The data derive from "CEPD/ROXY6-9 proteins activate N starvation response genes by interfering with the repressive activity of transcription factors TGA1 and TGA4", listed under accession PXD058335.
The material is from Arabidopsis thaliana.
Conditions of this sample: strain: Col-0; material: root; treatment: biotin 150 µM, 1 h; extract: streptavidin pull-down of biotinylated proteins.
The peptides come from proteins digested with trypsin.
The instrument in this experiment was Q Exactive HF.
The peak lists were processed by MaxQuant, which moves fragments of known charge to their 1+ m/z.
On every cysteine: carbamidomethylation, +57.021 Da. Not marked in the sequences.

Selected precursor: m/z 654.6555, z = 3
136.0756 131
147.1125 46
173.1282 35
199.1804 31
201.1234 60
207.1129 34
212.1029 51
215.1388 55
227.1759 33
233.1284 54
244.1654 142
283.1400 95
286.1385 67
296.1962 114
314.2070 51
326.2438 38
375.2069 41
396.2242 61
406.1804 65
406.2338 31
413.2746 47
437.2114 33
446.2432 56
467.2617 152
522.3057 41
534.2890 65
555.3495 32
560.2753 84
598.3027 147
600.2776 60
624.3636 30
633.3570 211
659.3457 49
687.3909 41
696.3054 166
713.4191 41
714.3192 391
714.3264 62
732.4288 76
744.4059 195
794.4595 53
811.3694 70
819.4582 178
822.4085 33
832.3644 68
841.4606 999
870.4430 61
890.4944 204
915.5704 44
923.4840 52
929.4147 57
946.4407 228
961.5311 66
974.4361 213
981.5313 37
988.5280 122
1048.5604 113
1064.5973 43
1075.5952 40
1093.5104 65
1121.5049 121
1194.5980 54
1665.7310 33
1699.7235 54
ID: EGLHYNPYFPGGAIAMPK (99%)
Explained intensity: 56%
Order not fixed by the main ion series: E1-H4, G12-I14
Peak identities: 136.0756 [imm(Y)]; 147.1125 [y1]; 212.1029 [internal-NP]; 244.1654 [y2]; 283.1400 [internal-PGGA]; 375.2069 [y3]; 396.2242 [internal-PGGAI]; 437.2114 [b4]; 446.2432 [y4]; 467.2617 [internal-PGGAIA]; 600.2776 [b5]; 687.3909 [y7]; 696.3054 [b6-H2O]; 714.3192 [b6]; 744.4059 [y8]; 811.3694 [b7]; 841.4606 [y9]; 946.4407 [a8]; 974.4361 [b8]; 988.5280 [y10]; 1093.5104 [a9]; 1121.5049 [b9]